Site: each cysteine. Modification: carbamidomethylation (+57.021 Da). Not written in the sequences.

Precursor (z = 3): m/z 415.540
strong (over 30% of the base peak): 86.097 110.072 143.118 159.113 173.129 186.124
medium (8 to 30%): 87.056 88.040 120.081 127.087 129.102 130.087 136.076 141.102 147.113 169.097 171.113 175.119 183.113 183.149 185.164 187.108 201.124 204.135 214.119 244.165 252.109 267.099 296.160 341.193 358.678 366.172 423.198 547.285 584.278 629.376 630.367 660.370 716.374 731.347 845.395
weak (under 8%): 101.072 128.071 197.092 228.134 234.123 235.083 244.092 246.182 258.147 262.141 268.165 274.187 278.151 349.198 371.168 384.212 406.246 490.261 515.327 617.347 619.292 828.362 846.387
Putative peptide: NVSVNFNEHGK
Probability: 99%
Chemical formula: C53H81N17O18
Theoretical neutral mass: 1243.5945 Da
Share of listed intensity explained: 34%
Bonds covered: 7 of 10
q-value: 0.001
Neutral mass: 1243.598 Da
Peaks accounted for:
* 186.124 = a2
* 110.072 = imm H
* 120.081 = imm F
* 87.056 = a1
* 147.113 = y1
* 129.102 = y1-18
* 341.193 = y3
* 187.108 = y2-17
* 845.395 = y7
* 130.087 = y1-17
* 214.119 = b2
* 584.278 = y5
* 204.135 = y2
* 731.347 = y6
* 366.172 = y6(2+)
* 423.198 = y7(2+)
* 197.092 = b2-17
* 828.362 = y7-17

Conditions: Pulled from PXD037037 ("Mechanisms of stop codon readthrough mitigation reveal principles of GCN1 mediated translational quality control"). The study covers Caenorhabditis elegans and Homo sapiens. The enzyme used for digestion was trypsin. The measurements used Q Exactive HF as the mass spectrometer and HCD for fragmentation.